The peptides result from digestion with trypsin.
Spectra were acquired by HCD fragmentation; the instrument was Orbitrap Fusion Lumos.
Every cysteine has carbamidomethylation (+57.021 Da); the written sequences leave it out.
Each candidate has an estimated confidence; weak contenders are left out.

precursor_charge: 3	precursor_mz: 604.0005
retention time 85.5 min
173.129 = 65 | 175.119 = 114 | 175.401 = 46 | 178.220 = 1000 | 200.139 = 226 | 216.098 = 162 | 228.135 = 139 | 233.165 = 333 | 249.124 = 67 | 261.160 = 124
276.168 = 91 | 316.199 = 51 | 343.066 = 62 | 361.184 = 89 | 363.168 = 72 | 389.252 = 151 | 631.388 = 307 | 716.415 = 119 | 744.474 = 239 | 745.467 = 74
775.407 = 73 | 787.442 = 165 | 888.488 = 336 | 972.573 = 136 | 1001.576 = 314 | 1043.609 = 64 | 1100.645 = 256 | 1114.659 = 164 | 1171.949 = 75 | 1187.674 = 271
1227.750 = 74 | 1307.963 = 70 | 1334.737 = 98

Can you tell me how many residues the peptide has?
The peptide is 15 residues long.

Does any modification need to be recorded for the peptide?
Yes, the peptide is modified: a diglycine remnant of ubiquitin on K12.

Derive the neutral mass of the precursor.
A neutral mass of 1808.980 Da follows from (m/z − 1.00728) × 3.

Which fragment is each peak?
{"175.119": "y1+ +R", "276.168": "y2+ +T", "389.252": "y3+ +L", "631.388": "y4+ +K(+114.04)", "316.199": "y4++", "744.474": "y5+ +L", "972.573": "y7+ +DL", "1043.609": "y8+ +A", "1100.645": "y9+ +G", "1187.674": "y10+ +S", "1334.737": "y11+ +F", "775.407": "y13++ +TN", "261.160": "b2+ +LF", "233.165": "a2+", "216.098": "internal TN", "249.124": "internal FT", "363.168": "internal FTN"}

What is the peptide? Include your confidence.
LFTNFSGADLLK(+114.04)LTR (prob. 99%)